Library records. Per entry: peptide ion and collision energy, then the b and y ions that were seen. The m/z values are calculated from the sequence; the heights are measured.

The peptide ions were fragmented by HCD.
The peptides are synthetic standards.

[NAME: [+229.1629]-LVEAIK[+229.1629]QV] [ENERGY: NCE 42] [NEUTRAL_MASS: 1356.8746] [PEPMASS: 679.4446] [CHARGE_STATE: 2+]
#1 pico 343.2543 intens. 100 "b1"
#2 pico 642.4024 intens. 87 "b4"
#3 pico 571.3653 intens. 73 "b3"
#4 pico 442.3227 intens. 48 "b2"
#5 pico 603.4027 intens. 48 "y3"
#6 pico 755.4865 intens. 39 "b5"
#7 pico 556.8758 intens. 25 "b6++"
#8 pico 916.5665 intens. 25 "y6"
#9 pico 787.5239 intens. 24 "y5"
#10 pico 1015.6349 intens. 21 "y7"
#11 pico 716.4868 intens. 18 "y4"
#12 pico 620.9051 intens. 12 "b7++"
#13 pico 246.1448 intens. 2 "y2"

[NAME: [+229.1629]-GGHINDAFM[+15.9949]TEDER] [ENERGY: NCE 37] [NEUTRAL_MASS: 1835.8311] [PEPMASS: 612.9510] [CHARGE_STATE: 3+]
#1 pico 481.2720 intens. 100 "b3"
#2 pico 412.2166 intens. 92 "b6++"
#3 pico 304.1616 intens. 55 "y2"
#4 pico 447.7352 intens. 34 "b7++"
#5 pico 241.1397 intens. 29 "b3++"
#6 pico 354.7032 intens. 24 "b5++"
#7 pico 649.2787 intens. 21 "y5"
#8 pico 175.1190 intens. 14 "y1"
#9 pico 344.2131 intens. 14 "b2"
#10 pico 297.6817 intens. 12 "b4++"
#11 pico 823.4260 intens. 12 "b6"
#12 pico 594.3561 intens. 10 "b4"
#13 pico 796.3141 intens. 10 "y6"
#14 pico 548.2311 intens. 8 "y4"
#15 pico 943.3826 intens. 8 "y7"
#16 pico 419.1885 intens. 7 "y3"
#17 pico 894.4631 intens. 5 "b7"
#18 pico 521.2694 intens. 4 "b8++"
#19 pico 708.3990 intens. 3 "b5"
#20 pico 1243.4895 intens. 3 "y10"
#21 pico 287.1917 intens. 2 "b1"
#22 pico 1041.5315 intens. 2 "b8"
#23 pico 1129.4467 intens. 2 "y9"
#24 pico 594.7871 intens. 1 "b9++"

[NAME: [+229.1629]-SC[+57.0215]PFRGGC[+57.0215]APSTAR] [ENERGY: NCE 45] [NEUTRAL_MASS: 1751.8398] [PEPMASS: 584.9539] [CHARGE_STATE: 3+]
#1 pico 175.1190 intens. 100 "y1"
#2 pico 477.2329 intens. 85 "b2"
#3 pico 876.3992 intens. 38 "y9"
#4 pico 531.2885 intens. 37 "y5"
#5 pico 576.2680 intens. 28 "b8++"
#6 pico 317.2022 intens. 19 "b1"
#7 pico 611.7866 intens. 17 "b9++"
#8 pico 602.3256 intens. 13 "y6"
#9 pico 721.3541 intens. 12 "b4"
#10 pico 434.2358 intens. 10 "y4"
#11 pico 496.2527 intens. 10 "b7++"
#12 pico 819.3777 intens. 10 "y8"
#13 pico 246.1561 intens. 8 "y2"
#14 pico 762.3563 intens. 7 "y7"
#15 pico 703.8290 intens. 6 "b11++"
#16 pico 347.2037 intens. 5 "y3"
#17 pico 638.8144 intens. 5 "y12++"
#18 pico 789.8713 intens. 5 "b13++"
#19 pico 439.2312 intens. 4 "b5++"
#20 pico 574.2856 intens. 4 "b3"
#21 pico 660.3129 intens. 4 "b10++"
#22 pico 718.8297 intens. 4 "y13++"
#23 pico 266.1479 intens. 3 "y5++"
#24 pico 516.7538 intens. 2 "y10++"

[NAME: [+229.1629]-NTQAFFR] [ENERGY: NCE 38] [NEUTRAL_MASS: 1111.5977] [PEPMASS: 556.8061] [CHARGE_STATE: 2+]
#1 pico 175.1190 intens. 100 "y1"
#2 pico 644.3565 intens. 74 "b4"
#3 pico 573.3194 intens. 47 "b3"
#4 pico 791.4249 intens. 41 "b5"
#5 pico 344.2131 intens. 24 "b1"
#6 pico 445.2608 intens. 15 "b2"
#7 pico 769.3992 intens. 11 "y6"
#8 pico 540.2929 intens. 10 "y4"
#9 pico 938.4933 intens. 10 "b6"
#10 pico 322.1874 intens. 9 "y2"
#11 pico 668.3515 intens. 6 "y5"
#12 pico 469.2558 intens. 5 "y3"

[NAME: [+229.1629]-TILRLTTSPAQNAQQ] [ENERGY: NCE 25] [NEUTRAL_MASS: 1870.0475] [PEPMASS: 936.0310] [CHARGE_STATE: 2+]
#1 pico 862.9965 intens. 100 "b14++"
#2 pico 798.9672 intens. 44 "b13++"
#3 pico 756.3635 intens. 24 "y7"
#4 pico 763.4486 intens. 24 "b12++"
#5 pico 1115.6986 intens. 22 "b8"
#6 pico 275.1350 intens. 10 "y2"
#7 pico 706.4271 intens. 9 "b11++"
#8 pico 1411.8470 intens. 8 "b11"
#9 pico 843.3955 intens. 7 "y8"
#10 pico 1028.6665 intens. 7 "b7"
#11 pico 331.2179 intens. 6 "b1"
#12 pico 1283.7885 intens. 6 "b10"
#13 pico 1596.9271 intens. 6 "b13"
#14 pico 444.3019 intens. 5 "b2"
#15 pico 460.2150 intens. 5 "y4"
#16 pico 826.5712 intens. 5 "b5"
#17 pico 147.0764 intens. 4 "y1"
#18 pico 588.2736 intens. 4 "y5"
#19 pico 713.4871 intens. 4 "b4"
#20 pico 1525.8900 intens. 4 "b12"
#21 pico 557.3860 intens. 3 "b3"
#22 pico 944.4432 intens. 3 "y9"
#23 pico 1427.7601 intens. 3 "y13"
#24 pico 346.1721 intens. 2 "y3"
#25 pico 642.3979 intens. 2 "b10++"
#26 pico 1045.4908 intens. 2 "y10"
#27 pico 1314.6760 intens. 2 "y12"
#28 pico 1540.8442 intens. 2 "y14"
#29 pico 558.3529 intens. 1 "b8++"

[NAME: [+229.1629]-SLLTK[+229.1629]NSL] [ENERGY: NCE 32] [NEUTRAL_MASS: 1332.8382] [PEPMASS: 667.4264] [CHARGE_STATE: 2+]
#1 pico 601.8791 intens. 100 "b7++"
#2 pico 558.3631 intens. 83 "b6++"
#3 pico 430.2863 intens. 61 "b2"
#4 pico 501.3416 intens. 61 "b5++"
#5 pico 317.2022 intens. 60 "b1"
#6 pico 543.3704 intens. 56 "b3"
#7 pico 791.4824 intens. 46 "y5"
#8 pico 644.4180 intens. 39 "b4"
#9 pico 690.4348 intens. 33 "y4"
#10 pico 904.5665 intens. 31 "y6"
#11 pico 1017.6506 intens. 23 "y7"
#12 pico 219.1339 intens. 1 "y2"

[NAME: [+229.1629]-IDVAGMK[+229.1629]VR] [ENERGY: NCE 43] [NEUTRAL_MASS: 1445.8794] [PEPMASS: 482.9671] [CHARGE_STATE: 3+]
#1 pico 458.2812 intens. 100 "b2"
#2 pico 175.1190 intens. 80 "y1"
#3 pico 557.3496 intens. 32 "b3"
#4 pico 343.2543 intens. 26 "b1"
#5 pico 685.4082 intens. 25 "b5"
#6 pico 495.3100 intens. 16 "y7++"
#7 pico 628.3867 intens. 14 "b4"
#8 pico 1104.6396 intens. 13 "y8"
#9 pico 890.5443 intens. 10 "y6"
#10 pico 819.5072 intens. 8 "y5"
#11 pico 552.8235 intens. 7 "y8++"
#12 pico 816.4487 intens. 7 "b6"
#13 pico 274.1874 intens. 5 "y2"
#14 pico 587.3569 intens. 5 "b7++"
#15 pico 989.6127 intens. 5 "y7"
#16 pico 445.7758 intens. 4 "y6++"
#17 pico 410.2572 intens. 3 "y5++"

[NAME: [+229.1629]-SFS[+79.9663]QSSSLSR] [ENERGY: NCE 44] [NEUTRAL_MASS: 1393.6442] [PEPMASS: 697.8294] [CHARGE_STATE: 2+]
#1 pico 175.1190 intens. 100 "y1"
#2 pico 317.2022 intens. 32 "b1"
#3 pico 464.2707 intens. 17 "b2"
#4 pico 262.1510 intens. 10 "y2"
#5 pico 375.2350 intens. 8 "y3"
#6 pico 636.3311 intens. 7 "y6"
#7 pico 462.2671 intens. 6 "y4"
#8 pico 549.2991 intens. 3 "y5"
#9 pico 764.3897 intens. 3 "y7"

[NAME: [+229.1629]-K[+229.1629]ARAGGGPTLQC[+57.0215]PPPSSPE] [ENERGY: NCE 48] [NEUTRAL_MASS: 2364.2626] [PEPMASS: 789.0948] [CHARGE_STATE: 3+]
#1 pico 245.1132 intens. 100 "y2"
#2 pico 627.8878 intens. 48 "b9++"
#3 pico 684.4298 intens. 19 "b10++"
#4 pico 748.4591 intens. 18 "b11++"
#5 pico 613.2828 intens. 17 "y6"
#6 pico 528.8375 intens. 15 "b7++"
#7 pico 332.1452 intens. 9 "y3"
#8 pico 587.4281 intens. 8 "b1"
#9 pico 577.3640 intens. 7 "b8++"
#10 pico 148.0604 intens. 5 "y1"
#11 pico 500.3268 intens. 4 "b6++"
#12 pico 516.2300 intens. 4 "y5"
#13 pico 407.7868 intens. 3 "b3++"
#14 pico 710.3356 intens. 3 "y7"
#15 pico 658.4652 intens. 2 "b2"
#16 pico 828.4744 intens. 2 "b12++"
#17 pico 1056.6678 intens. 2 "b7"
#18 pico 1254.7683 intens. 2 "b9"
#19 pico 1367.8523 intens. 2 "b10"
#20 pico 471.8161 intens. 1 "b5++"

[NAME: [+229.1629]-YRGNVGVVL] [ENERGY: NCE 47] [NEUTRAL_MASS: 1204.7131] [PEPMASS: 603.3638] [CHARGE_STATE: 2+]
#1 pico 438.7481 intens. 100 "b6++"
#2 pico 360.7032 intens. 40 "b4++"
#3 pico 876.4889 intens. 33 "b6"
#4 pico 393.2336 intens. 24 "b1"
#5 pico 231.1703 intens. 21 "y2"
#6 pico 132.1019 intens. 17 "y1"
#7 pico 410.2374 intens. 16 "b5++"
#8 pico 720.3990 intens. 14 "b4"
#9 pico 488.2823 intens. 9 "b7++"
#10 pico 549.3347 intens. 7 "b2"
#11 pico 819.4675 intens. 7 "b5"
#12 pico 606.3561 intens. 4 "b3"
#13 pico 975.5573 intens. 3 "b7"